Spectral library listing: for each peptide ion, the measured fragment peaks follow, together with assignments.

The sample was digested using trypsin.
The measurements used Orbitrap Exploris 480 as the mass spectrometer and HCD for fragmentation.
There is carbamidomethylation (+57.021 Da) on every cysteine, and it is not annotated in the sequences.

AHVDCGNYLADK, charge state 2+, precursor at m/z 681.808
209.103; 100 b2
1154.515; 56 y10
1055.442; 43 y9
129.102; 41 y1-H2O
147.113; 31 y1
646.290; 30 y11++
110.071; 29 imm. H
308.172; 27 b3
672.857; 27
860.450; 22
605.589; 20
192.077; 19
672.359; 19
181.109; 16 a2
418.139; 16
605.924; 15
262.139; 14 y2
228.134; 14
1103.573; 14
333.177; 14 y3
940.421; 13 y8
130.086; 13 y1-NH3
831.519; 13
907.883; 12
552.294; 12
248.161; 12
917.352; 12 b8
392.182; 11
136.076; 11 imm. Y
244.165; 11
823.833; 10
166.061; 10
290.081; 9
703.418; 9
755.300; 9
263.139; 9
104.053; 9
830.510; 9
606.253; 9
617.313; 9
1030.440; 9 b9
664.294; 8
584.255; 8
875.881; 8
446.262; 8 y4
702.416; 8
423.199; 8 b4
183.113; 7
754.294; 7 b7
549.558; 7
780.386; 7 y7
944.602; 7
237.135; 7 int(HV)
791.834; 6
235.144; 6
101.071; 6
663.316; 6
859.381; 6
306.157; 6
1102.526; 6
584.592; 6
260.106; 6
211.107; 5
209.139; 5 int(HV-CO)
Conf.: very high, 99%

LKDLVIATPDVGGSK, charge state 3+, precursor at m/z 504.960
104.053; 100
659.335; 90 y7
110.071; 74
695.352; 67
694.852; 52
330.171; 52 y7++
581.287; 47
129.102; 47 y1-H2O
280.169; 43
530.764; 36
509.590; 32
622.638; 27
173.128; 26
175.119; 26
638.331; 24
628.641; 23
569.369; 23 b5
509.255; 23
637.829; 22
233.095; 22
201.124; 21
447.257; 20 y5
760.382; 19 y8
502.254; 17
831.423; 17 y9
136.076; 16
562.284; 15 y6
188.074; 15
626.341; 14
622.305; 14
753.488; 14 b7
222.655; 14
249.159; 13
813.414; 13 y9-H2O
348.190; 13 y4
468.749; 12
807.430; 12
640.405; 12
682.453; 12 b6
147.113; 12 y1
699.822; 11
732.398; 11
686.339; 11
229.119; 11
758.378; 10
455.272; 10
763.882; 10
380.696; 9 y8++
328.187; 9 int(DLV)
547.286; 9
200.139; 9
120.081; 9
489.279; 9
763.377; 9
628.301; 9
444.306; 8
498.957; 8 parent-H2O+++
926.488; 8 y10-H2O
313.672; 8
585.624; 8
252.109; 8
699.319; 8
261.090; 8
667.817; 8
Conf.: very high, 99%

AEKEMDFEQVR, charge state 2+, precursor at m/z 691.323
129.102; 100
1053.467; 71 y8
591.284; 68 y9++
924.424; 62 y7
793.384; 30 y6
678.357; 27 y5
458.224; 21 b4
1181.562; 19 y9
240.134; 15 int(EK-H2O)
682.326; 15 parent-H2O++
175.119; 14 y1
173.092; 13 a2
201.087; 11 b2
136.076; 10
440.214; 9 b4-H2O
531.290; 8 y4
655.807; 7 y10++
659.841; 7
673.316; 7
147.112; 7
1019.593; 7
704.292; 7 b6
582.768; 7 y9-NH3++
329.183; 7 b3
659.356; 6
681.840; 6
402.248; 6 y3
589.265; 6 b5
1035.451; 6 y8-H2O
646.803; 6 y10-H2O++
674.338; 5
525.248; 5
628.338; 5
262.087; 5
155.081; 4
102.055; 4 imm. E
1071.557; 4
110.071; 3
513.268; 3
104.053; 3 imm. M
1055.454; 3
670.343; 3
989.474; 3
117.054; 3
311.171; 3 b3-H2O
101.071; 3 imm. Q
274.187; 3 y2
363.133; 3
658.846; 3
1095.436; 3
258.147; 3 int(EK)
102.715; 3
130.086; 2
670.006; 2
627.319; 2
650.840; 2
101.107; 2 imm. K
1120.599; 2
536.285; 2
1183.555; 2
551.813; 2
582.273; 2 y9-H2O++
926.418; 2
143.117; 2
Conf.: very high, 99%

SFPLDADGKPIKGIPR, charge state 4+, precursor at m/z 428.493
315.130; 100
286.140; 58
357.177; 47
207.113; 46 a2
400.219; 36
120.081; 33 imm. F
129.102; 32
171.113; 28
383.192; 27
143.081; 27
258.109; 24
143.118; 24
633.862; 22 y12++
183.149; 19
598.264; 18
326.171; 18
187.071; 18
780.509; 17 y7
200.103; 16
115.087; 16
159.077; 16
312.155; 16
285.192; 15
492.956; 14 y14+++
311.171; 14
350.228; 14
742.358; 13
690.400; 13 y13++
349.725; 11
382.208; 11
197.129; 11
339.165; 10
255.134; 10
244.165; 10
754.353; 10
228.098; 10
697.335; 10
229.119; 10
756.475; 10
147.113; 9
242.150; 9
244.093; 9
110.071; 8
287.139; 8
390.758; 8 y7++
313.190; 8
329.182; 8
169.134; 8
300.155; 8
442.278; 7 y4
136.076; 7
211.144; 7
201.123; 7
410.200; 7
576.348; 7 y11++
297.119; 6
155.082; 6
175.119; 6 y1
534.267; 6
341.182; 6
359.028; 6
268.165; 6
235.108; 6 b2
570.374; 6 y5
Conf.: very high, 99%